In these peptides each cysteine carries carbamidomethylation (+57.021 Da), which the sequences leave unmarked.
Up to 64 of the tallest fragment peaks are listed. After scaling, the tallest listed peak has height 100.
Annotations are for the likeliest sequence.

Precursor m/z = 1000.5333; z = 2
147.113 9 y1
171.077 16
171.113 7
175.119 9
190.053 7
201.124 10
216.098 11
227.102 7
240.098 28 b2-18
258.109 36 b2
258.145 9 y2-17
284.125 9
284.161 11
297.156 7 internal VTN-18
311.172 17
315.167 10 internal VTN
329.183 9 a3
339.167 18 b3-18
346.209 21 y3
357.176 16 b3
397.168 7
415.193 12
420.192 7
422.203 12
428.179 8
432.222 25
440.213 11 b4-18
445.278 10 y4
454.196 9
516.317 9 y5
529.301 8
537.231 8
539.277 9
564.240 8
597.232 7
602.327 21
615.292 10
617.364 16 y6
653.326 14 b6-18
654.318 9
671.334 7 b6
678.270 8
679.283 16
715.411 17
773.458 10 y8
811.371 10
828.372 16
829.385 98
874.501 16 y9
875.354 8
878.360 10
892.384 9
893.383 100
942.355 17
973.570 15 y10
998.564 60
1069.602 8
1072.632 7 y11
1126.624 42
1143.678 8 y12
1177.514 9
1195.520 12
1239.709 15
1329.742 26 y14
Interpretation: EQVTNVGEAVVTGVTAVAQK, probability 99%
Chemical formula: C85H146N24O31 | Precursor error: -3.3 ppm | Share of listed intensity explained: 30% | Protein: Alpha-synuclein (SNCA, A0ABI7Y1E3) | Location: 61-80

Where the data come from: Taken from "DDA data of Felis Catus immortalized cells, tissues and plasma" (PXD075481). Source species: Felis catus. Sample conditions: material: brain tissue; health: healthy. Proteolysis was carried out with trypsin. Spectra were recorded on Q Exactive HF using HCD fragmentation.